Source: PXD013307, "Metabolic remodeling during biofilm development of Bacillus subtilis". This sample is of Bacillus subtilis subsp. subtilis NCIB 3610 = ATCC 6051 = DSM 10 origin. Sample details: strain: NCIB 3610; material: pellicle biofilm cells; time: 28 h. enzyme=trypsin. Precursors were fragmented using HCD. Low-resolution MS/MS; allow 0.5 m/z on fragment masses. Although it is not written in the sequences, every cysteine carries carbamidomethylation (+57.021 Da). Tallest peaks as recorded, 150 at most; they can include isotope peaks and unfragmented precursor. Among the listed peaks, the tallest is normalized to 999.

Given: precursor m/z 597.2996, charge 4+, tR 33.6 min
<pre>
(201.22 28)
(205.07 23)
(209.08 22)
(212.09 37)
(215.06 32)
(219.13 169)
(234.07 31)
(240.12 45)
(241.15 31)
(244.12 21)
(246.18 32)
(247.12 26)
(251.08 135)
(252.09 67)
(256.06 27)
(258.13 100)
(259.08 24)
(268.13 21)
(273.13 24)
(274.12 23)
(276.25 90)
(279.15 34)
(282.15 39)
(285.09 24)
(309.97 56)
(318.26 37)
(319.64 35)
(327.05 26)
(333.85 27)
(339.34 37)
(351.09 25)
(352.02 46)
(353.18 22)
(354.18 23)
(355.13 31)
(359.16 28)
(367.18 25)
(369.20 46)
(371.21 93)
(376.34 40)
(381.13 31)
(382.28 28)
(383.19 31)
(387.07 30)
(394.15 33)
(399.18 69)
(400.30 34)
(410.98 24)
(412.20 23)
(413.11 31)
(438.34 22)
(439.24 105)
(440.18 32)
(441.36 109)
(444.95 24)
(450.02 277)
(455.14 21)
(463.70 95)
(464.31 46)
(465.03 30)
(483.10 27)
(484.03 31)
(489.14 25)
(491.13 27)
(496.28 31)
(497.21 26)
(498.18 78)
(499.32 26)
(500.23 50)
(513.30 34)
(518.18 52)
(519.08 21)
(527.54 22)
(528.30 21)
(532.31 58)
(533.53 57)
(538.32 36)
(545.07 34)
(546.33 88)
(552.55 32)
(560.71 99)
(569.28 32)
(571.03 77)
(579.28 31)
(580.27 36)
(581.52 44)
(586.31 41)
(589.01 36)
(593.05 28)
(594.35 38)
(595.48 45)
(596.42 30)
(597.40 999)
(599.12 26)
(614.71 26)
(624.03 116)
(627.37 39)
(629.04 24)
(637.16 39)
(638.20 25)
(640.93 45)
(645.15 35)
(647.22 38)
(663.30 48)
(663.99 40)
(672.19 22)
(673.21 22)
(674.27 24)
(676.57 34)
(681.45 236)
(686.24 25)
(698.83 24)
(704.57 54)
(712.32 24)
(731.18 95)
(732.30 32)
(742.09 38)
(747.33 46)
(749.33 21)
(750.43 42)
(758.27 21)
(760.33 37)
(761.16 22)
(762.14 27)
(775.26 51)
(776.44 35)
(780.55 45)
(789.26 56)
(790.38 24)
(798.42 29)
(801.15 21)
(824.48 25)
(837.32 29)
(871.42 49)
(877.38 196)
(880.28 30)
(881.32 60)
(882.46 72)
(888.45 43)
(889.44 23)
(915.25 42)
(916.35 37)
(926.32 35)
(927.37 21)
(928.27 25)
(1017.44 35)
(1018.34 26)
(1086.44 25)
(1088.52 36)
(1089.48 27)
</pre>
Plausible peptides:
1) FGGHFVSGHVDGTAEITRIEEK [0.99]
Modifications: none | Formula: C105H160N30O34 | Calculated mass: 2385.1713 Da | Precursor mass error: -0.8 ppm | Explained intensity: 16% | Backbone bonds with an ion: 11 of 21 | Order not fixed by the main ion series: F1-G2, G3-H4, V6-G8, G12-T13, A14-E15, I16-R18, I19-E20, E21-K22
Labelled peaks: [(205.07, "b2"), (244.12, "b3-H2O"), (276.25, "y2"), (399.18, "b4"), (463.70, "b9++"), (518.18, "y4"), (519.08, "y4 iso1"), (546.33, "b5"), (571.03, "b11++"), (624.03, "y11++"), (681.45, "y12++"), (731.18, "y13++"), (789.26, "b8"), (790.38, "b8 iso1"), (888.45, "y7"), (889.44, "y7 iso1"), (1088.52, "y9"), (1089.48, "y9 iso1")]